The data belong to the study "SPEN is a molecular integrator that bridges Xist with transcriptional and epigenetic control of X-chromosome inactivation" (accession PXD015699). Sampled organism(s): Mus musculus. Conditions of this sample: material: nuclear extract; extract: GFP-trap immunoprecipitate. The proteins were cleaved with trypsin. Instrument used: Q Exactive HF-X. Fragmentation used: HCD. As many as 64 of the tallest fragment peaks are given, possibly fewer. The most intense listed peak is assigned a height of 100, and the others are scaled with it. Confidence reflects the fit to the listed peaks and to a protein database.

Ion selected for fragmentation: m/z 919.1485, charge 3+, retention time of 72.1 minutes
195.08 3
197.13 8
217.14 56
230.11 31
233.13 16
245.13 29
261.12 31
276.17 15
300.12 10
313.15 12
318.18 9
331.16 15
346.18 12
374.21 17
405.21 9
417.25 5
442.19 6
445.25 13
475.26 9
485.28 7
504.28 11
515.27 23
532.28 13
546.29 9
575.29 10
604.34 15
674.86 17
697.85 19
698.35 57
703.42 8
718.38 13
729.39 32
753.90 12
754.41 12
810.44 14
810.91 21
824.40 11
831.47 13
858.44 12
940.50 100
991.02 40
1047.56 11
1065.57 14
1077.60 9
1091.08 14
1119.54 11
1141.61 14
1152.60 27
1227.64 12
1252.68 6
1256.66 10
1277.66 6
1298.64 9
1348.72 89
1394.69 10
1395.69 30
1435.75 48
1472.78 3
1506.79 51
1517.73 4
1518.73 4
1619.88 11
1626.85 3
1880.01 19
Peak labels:
internal PV	197.13
a2	217.14
internal TQ	230.11
internal PY-CO	233.13
b2	245.13
internal PY	261.12
y2	276.17
internal TQT-H2O	313.15
internal TQT	331.16
b3	346.18
internal PYI	374.21
y3	405.21
internal PYIA	445.25
internal LTPY	475.26
internal PYIAS	532.28
b5	575.29
y5	604.34
y12 2+	674.86
y6	703.42
y13 2+	718.38
y14 2+	753.90
y14 2+ iso1	754.41
y15 2+	810.44
y7	831.47
b8-H2O	858.44
y17 2+	940.50
y18 2+	991.02
y19 2+	1047.56
y9	1065.57
y20 2+	1091.08
b10-NH3	1119.54
y21 2+	1141.61
y10	1152.60
y12	1348.72
y13	1435.75
y14	1506.79
y15	1619.88
y17	1880.01
Hits:
1. MITQTSLTPYIASPVSAYQVAKETR, probability 0.99
Elemental formula: C122H199N31O39S | Cleavages seen: 18 of 24 | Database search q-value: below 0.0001 | Observed mass: 2754.424 Da | Residues the ladder does not order: M1-I2, P9-Y10, P14-V15, A17-Y18, A21-K22, T24-R25
Likely also present: ESPGAPPAFASPPDPWGR (2+), giving b5 442.19, y4 515.27, y7 824.40, y13 1394.69